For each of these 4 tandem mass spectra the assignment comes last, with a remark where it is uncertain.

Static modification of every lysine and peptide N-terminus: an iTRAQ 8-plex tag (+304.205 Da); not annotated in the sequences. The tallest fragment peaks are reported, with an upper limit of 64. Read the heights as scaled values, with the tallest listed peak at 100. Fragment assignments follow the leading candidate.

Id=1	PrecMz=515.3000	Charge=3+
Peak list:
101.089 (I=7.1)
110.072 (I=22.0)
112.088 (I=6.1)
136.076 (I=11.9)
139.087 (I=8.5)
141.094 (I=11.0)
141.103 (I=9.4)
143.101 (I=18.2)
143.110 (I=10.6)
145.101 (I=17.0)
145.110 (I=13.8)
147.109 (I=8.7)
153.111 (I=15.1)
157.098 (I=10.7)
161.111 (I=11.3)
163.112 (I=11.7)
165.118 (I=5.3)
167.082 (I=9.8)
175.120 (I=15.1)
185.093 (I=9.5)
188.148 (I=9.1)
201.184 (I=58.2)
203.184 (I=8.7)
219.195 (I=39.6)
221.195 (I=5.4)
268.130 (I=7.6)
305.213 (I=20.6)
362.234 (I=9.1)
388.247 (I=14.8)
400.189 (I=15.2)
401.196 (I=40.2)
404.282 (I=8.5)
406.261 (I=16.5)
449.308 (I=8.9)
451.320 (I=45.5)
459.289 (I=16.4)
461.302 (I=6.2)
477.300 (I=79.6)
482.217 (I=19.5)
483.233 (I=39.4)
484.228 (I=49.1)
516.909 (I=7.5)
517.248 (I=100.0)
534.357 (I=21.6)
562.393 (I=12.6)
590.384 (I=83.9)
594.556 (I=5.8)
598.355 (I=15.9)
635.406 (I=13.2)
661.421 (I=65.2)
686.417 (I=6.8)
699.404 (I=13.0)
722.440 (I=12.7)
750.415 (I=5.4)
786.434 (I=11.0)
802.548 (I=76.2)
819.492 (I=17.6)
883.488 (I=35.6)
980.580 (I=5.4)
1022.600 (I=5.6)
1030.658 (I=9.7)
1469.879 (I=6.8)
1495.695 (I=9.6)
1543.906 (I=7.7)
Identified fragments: b3 (590.38), b2 (477.30), b4 (661.42), y1 (451.32), y5 (883.49), y2-CH4SO (534.36), tag ion (305.21), y5-CH4SO (819.49), b1 (406.26), b2-H2O (459.29), y2 (598.36), y3-CH4SO (635.41), y3 (699.40), y4-CH4SO (722.44), a3 (562.39), y4 (786.43), a2 (449.31), precursor (1543.91)
Proposed sequence: TALAPSTM[Oxidation]K, very strong
Share of listed intensity explained: 38%

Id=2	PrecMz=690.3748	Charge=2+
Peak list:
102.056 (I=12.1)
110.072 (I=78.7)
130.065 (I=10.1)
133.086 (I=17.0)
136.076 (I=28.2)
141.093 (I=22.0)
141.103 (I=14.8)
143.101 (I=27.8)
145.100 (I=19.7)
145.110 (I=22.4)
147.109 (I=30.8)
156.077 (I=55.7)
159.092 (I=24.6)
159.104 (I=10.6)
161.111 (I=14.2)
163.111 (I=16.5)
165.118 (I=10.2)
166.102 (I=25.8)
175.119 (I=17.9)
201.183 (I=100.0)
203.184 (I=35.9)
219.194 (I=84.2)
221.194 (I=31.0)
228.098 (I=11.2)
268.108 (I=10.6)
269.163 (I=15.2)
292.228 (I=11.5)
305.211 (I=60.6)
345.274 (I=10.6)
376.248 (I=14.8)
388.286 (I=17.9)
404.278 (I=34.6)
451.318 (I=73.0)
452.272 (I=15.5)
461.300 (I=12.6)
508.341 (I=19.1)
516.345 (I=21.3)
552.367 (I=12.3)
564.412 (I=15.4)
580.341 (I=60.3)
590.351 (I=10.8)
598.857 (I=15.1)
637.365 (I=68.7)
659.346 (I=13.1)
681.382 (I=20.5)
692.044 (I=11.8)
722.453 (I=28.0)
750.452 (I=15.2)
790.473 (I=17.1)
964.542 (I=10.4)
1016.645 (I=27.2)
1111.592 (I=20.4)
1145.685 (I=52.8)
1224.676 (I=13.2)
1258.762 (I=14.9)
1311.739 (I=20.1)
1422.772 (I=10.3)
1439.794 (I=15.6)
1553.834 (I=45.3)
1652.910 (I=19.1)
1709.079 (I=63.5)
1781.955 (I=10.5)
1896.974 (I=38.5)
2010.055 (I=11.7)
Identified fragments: immonium H (110.07), tag ion (305.21), y1 (156.08), b4 (681.38), b8 (1111.59), y2 (269.16), b9 (1224.68), immonium E (102.06), b7-H2O (964.54)
Proposed sequence: GTFATLSELH, very weak

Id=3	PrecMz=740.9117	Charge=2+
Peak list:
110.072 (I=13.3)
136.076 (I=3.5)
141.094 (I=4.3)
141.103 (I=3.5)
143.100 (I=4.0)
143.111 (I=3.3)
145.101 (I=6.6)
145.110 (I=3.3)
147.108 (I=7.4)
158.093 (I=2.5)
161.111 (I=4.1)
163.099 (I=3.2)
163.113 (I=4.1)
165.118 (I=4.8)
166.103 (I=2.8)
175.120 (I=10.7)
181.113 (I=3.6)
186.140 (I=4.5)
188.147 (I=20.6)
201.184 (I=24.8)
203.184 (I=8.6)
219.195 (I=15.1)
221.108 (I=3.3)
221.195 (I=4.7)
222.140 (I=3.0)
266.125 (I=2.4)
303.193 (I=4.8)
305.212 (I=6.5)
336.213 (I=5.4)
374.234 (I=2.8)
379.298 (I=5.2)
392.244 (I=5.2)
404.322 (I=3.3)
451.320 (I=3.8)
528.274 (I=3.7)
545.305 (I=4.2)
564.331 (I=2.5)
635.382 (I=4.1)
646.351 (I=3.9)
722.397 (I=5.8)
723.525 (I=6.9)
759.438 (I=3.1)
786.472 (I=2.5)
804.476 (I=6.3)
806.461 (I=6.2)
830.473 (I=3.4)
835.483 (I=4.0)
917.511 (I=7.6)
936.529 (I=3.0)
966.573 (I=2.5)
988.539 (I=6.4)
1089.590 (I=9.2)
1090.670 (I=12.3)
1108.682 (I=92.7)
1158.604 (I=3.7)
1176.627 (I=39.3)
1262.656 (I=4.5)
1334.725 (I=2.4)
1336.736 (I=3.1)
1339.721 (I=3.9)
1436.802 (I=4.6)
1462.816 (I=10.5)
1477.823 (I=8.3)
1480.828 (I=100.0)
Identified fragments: precursor (1480.83), y1 (175.12), y11 (1089.59), y9 (917.51), tag ion (305.21), y10 (988.54), b5 (722.40), b1 (392.24), y5 (545.31), b6 (835.48), y6 (646.35), y5-NH3 (528.27), y8 (830.47), y7 (759.44), b7 (936.53), y1-NH3 (158.09), b3 (564.33)
Proposed sequence: STASAITPSVSR, strong
Share of listed intensity explained: 31% | Organism: Homo sapiens

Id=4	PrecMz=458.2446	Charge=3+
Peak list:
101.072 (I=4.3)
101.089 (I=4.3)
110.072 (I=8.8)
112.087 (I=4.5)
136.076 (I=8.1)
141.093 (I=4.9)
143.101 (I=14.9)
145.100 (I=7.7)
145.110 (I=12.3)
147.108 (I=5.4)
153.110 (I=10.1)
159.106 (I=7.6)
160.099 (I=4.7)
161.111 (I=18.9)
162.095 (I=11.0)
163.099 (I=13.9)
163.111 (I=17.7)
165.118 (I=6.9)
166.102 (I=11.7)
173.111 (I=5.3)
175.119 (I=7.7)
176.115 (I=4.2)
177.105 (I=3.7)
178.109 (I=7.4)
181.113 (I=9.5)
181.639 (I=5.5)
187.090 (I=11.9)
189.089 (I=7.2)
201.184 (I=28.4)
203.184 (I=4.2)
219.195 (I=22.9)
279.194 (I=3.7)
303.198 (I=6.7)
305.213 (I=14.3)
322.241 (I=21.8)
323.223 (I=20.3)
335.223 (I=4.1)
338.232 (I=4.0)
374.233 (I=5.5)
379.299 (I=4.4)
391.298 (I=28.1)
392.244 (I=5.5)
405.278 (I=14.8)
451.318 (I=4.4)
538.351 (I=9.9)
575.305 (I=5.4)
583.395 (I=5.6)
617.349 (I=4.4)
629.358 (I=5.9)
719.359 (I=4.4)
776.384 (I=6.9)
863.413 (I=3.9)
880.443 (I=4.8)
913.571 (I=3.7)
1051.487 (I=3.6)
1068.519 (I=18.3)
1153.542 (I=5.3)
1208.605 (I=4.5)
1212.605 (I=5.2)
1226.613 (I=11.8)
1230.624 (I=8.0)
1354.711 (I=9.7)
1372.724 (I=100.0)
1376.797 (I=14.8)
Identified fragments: precursor (1372.72), tag ion (305.21), y1 (175.12), y7-NH3 (776.38), b1 (392.24), y4-NH3 (575.31), y8 (880.44), immonium R-NH3 (112.09), y6-NH3 (719.36), y8-NH3 (863.41)
Proposed sequence: STSGGSFRNR, moderate

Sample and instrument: Sample source (organism): Homo sapiens. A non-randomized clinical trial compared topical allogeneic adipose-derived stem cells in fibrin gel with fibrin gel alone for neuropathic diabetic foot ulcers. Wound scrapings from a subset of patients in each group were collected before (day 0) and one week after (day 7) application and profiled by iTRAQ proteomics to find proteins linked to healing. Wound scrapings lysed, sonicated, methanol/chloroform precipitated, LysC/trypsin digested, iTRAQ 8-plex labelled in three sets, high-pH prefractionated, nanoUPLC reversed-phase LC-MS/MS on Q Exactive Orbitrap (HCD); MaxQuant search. The digestion used trypsin. Instrument of acquisition: Q Exactive. Processing: isotope clusters collapsed and converted to charge 1; other peaks left as measured.